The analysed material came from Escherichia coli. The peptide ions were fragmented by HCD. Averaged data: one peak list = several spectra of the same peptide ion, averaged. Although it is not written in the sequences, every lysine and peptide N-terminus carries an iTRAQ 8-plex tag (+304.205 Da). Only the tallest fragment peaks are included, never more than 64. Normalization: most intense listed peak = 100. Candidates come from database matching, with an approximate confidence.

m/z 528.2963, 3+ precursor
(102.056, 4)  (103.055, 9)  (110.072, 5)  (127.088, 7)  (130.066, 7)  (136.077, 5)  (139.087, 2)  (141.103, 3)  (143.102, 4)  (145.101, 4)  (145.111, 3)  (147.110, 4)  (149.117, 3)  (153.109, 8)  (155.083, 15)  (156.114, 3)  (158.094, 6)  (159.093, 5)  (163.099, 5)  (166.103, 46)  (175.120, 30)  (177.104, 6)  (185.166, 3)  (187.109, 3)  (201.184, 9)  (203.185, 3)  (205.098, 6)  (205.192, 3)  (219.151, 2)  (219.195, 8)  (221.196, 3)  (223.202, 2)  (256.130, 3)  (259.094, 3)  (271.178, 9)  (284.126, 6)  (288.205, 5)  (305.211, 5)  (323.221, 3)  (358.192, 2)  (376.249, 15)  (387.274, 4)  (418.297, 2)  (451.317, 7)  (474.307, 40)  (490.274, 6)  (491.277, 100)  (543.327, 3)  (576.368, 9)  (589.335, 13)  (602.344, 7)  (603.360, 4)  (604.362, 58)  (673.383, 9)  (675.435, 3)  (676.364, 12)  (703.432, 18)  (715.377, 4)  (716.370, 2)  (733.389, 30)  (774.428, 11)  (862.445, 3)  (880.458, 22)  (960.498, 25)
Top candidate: ADLVFGSN[+0.9840]SVLR
Confidence: 99%
Next best: none found
Modified residues: deamidation on N8
Calculated mass: 1581.8669 Da
Backbone bonds with an ion: 11 of 11
Taxon: Escherichia coli
Fragment annotation:
- y1-NH3, 158.094
- y1, 175.120
- int(FG-CO), 177.104
- int(SV), 187.109
- int(FG), 205.098
- y2-NH3, 271.178
- y2, 288.205
- cleaved tag, 305.211
- y7-H2O^2, 358.192
- b1, 376.249
- y3, 387.274
- y4, 474.307
- b2, 491.277
- a3, 576.368
- y5, 589.335
- b3, 604.362
- a4, 675.435
- y6, 676.364
- b4, 703.432
- y7-H2O, 715.377
- y7-NH3, 716.370
- y7, 733.389
- y8-H2O, 862.445
- y8, 880.458